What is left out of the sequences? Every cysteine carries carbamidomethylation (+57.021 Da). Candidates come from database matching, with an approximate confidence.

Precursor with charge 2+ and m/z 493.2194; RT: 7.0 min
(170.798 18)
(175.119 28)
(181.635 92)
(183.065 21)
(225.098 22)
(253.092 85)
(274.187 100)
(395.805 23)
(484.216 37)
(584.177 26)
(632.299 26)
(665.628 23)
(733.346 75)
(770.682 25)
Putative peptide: DHTENDVR
Est. probability: 99%
Not ruled out: none found
Modified residues: none | Calculated monoisotopic mass: 984.4261 Da | Error: -1.9 ppm | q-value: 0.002 | Protein match: Protein disulfide-isomerase (PDI1, P17967) | Location: 436-443 | Measured neutral mass: 984.424 Da | Cleavage: one end was not made by the enzyme | Residues the ladder does not order: D1-H2, E4-D6
Assigned peaks:
* 175.119 = y1+
* 225.098 = a2+
* 253.092 = b2+
* 274.187 = y2+
* 484.216 = prec-H2O++
* 632.299 = y5+
* 733.346 = y6+

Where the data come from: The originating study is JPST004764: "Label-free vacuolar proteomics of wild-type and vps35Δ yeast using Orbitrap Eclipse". Biological source: Saccharomyces cerevisiae. The sample: strain: BY4741; material: isolated vacuoles; genotype: wild type; time: stationary phase. Digested with trypsin. Instrument: Orbitrap Eclipse, HCD.